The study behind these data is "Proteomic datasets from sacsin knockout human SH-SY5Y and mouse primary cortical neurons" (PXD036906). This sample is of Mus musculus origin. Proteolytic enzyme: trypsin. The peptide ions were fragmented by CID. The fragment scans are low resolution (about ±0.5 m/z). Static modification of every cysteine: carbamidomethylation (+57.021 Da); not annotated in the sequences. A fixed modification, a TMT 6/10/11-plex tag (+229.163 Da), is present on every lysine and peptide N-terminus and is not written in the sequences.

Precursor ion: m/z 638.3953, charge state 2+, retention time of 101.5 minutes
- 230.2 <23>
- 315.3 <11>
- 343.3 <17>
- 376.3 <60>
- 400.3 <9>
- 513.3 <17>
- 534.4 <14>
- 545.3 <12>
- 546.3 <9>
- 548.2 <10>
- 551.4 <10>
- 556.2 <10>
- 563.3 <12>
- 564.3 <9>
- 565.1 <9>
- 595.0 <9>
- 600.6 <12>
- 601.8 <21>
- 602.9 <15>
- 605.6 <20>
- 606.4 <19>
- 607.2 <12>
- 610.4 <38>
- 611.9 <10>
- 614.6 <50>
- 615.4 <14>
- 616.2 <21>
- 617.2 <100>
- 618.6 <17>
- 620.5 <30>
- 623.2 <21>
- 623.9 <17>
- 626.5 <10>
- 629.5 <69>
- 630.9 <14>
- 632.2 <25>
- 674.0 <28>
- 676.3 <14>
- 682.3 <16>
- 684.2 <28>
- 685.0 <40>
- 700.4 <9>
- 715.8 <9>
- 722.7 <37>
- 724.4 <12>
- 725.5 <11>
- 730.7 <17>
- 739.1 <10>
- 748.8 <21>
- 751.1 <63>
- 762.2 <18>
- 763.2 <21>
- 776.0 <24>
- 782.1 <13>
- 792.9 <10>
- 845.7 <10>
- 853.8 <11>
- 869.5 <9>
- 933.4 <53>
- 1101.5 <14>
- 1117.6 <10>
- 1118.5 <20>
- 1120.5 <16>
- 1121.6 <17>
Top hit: IGISLSSLTR
Confidence: 0.99
Formula: C53[13C]4H103N14[15N]O17
Monoisotopic mass: 1274.7761 Da
Cleavages seen: 6 of 9
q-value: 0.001
Protein: Protein phosphatase 1E (Ppm1e, Q80TL0)
Protein positions: 695-704
Organism: Mus musculus
Neutral mass: 1274.776 Da
Order taken from the database: S6-T9
Fragment matches: 315.3 is a1 | 343.3 is b1 | 400.3 is b2 | 513.3 is b3 | 545.3 is y5-H2O | 563.3 is y5 | 600.6 is b4 | 629.5 is prec-H2O^2 | 676.3 is y6 | 869.5 is b7-H2O | 933.4 is y9 | 1101.5 is b9